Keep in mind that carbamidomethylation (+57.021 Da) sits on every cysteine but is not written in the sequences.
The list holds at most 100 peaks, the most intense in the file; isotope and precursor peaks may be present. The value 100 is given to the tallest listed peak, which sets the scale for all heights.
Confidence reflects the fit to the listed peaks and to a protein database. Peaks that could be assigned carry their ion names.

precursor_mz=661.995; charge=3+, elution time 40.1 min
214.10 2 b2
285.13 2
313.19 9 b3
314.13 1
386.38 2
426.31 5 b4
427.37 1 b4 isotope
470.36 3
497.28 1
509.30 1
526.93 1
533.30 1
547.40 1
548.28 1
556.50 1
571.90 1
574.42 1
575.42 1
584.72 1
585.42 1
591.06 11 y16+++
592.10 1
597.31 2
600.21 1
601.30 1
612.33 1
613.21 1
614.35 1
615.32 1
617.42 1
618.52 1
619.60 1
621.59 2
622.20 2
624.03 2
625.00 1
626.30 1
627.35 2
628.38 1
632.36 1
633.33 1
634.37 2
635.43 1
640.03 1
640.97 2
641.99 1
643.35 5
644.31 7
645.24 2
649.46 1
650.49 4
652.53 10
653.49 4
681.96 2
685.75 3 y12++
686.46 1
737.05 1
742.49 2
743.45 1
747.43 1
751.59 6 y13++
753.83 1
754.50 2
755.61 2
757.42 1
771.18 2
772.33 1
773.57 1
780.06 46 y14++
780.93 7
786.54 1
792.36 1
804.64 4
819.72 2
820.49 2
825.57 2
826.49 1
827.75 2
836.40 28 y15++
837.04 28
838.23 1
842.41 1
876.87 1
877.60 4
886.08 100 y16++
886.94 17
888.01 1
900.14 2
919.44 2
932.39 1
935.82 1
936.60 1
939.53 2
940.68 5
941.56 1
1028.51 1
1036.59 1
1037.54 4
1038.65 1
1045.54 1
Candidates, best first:
#1 NVVLGMKPCVGSEMYTAK 99%
PTMs: only the fixed ones | Calculated mass: 1982.9628 Da | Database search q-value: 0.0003 | Protein match: Protein kinase domain-containing protein (CHLRE_10g455000v5, A0A2K3DBF5) | Residues: 162-179 | Taxon: Chlamydomonas reinhardtii | Measured neutral mass: 1982.963 Da | Stretches of unproven order: N1-V2, K7-K18

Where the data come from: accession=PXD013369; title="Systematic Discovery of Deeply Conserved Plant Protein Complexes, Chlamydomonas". The sample was sourced from Chlamydomonas reinhardtii. Sample conditions: run type: fraction series; material: whole cells; fraction: 50. Proteins were proteolysed with trypsin. Which fragmentation method? CID. Expect fragment mass errors of up to 0.5 m/z.